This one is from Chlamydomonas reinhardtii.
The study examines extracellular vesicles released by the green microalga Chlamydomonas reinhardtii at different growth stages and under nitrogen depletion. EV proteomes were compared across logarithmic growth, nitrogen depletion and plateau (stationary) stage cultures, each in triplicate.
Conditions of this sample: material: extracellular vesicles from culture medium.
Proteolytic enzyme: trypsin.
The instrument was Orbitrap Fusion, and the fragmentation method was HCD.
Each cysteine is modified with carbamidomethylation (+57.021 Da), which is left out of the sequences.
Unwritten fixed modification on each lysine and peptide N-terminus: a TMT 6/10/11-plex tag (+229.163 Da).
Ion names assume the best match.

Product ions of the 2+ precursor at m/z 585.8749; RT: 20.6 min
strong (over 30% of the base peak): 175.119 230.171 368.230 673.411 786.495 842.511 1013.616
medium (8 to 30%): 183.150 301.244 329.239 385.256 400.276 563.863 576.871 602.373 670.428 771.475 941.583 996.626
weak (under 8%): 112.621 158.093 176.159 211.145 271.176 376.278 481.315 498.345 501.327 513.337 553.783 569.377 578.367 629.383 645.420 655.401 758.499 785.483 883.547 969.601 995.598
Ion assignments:
b6 786.50
y8 842.51
b5 673.41
y1 175.12
y3-NH3 368.23
intact tag 230.17
b1 329.24
y7 771.48
a1 301.24
b8 996.63
b4 602.37
b2 400.28
parent-H2O²⁺ 576.87
y3 385.26
y6 670.43
internal LP-CO 183.15
internal LP 211.15
b3 501.33
a6 758.50
y5 569.38
b5-H2O 655.40
y4 498.35
a5 645.42
b7 883.55
y4-NH3 481.32
y2-NH3 271.18
y1-NH3 158.09
Putative peptide: VATTALPIR (0.99)
Mods: only the fixed ones; Theoretical neutral mass: 1169.7335 Da; Matched intensity: 73%; Measured neutral mass: 1169.735 Da